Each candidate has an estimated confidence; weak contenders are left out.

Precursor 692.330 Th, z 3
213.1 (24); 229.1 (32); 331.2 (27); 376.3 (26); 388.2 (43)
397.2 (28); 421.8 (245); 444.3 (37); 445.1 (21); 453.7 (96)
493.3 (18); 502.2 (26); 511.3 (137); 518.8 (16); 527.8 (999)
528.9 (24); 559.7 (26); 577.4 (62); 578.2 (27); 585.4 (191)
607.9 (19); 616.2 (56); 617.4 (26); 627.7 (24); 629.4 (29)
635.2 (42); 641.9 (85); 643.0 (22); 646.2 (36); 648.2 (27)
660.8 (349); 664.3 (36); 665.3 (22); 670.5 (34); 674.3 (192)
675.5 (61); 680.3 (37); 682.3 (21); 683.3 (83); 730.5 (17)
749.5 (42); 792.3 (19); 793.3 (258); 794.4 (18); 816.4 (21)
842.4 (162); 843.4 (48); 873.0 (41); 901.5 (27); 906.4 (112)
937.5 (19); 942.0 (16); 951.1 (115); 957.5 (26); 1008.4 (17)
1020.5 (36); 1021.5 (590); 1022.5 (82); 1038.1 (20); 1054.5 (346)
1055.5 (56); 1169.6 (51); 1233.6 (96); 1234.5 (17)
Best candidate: [TMT6plex]-AM[Oxidation]ESELDPDPEGDLGVR
Estimated probability: 99%
Competing matches: none
Modified residues: a TMT 6/10/11-plex tag on the N-terminus and oxidation on M2 | Formula: C83[13C]4H140N21[15N]O34S | Theoretical neutral mass: 2073.9728 Da | Matched intensity: 74% | Neutral mass: 2073.968 Da | Order taken from the database: A1-E3, P10-E11, G12-D13
Identified fragments: 331.2 = y3 | 444.3 = y4 | 616.2 = y6 | 842.4 = y8 | 421.8 = y8++ | 957.5 = y9 | 1054.5 = y10 | 527.8 = y10++ | 1169.6 = y11 | 585.4 = y11++ | 641.9 = y12++ | 577.4 = b3 | 664.3 = b4 | 793.3 = b5 | 906.4 = b6 | 453.7 = b6++ | 1021.5 = b7 | 511.3 = b7++ | 559.7 = b8++ | 1233.6 = b9 | 816.4 = b13++ | 873.0 = b14++ | 901.5 = b15++ | 951.1 = b16++ | 646.2 = b4-H2O | 578.2 = b3 iso1 | 794.4 = b5 iso1 | 843.4 = y8 iso1 | 1022.5 = b7 iso1 | 1055.5 = y10 iso1 | 1234.5 = b9 iso1

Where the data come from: The sample comes from Rattus norvegicus. Sample conditions: strain: Han Wistar (RjHan:WI); time: 12 weeks on diet; diet: CDAA and CSAA animals mixed in one TMT plex. The peptides come from proteins digested with trypsin. Run on Orbitrap Fusion Lumos, fragmented with CID. Fragments were measured at unit resolution, so match them within 0.5 m/z.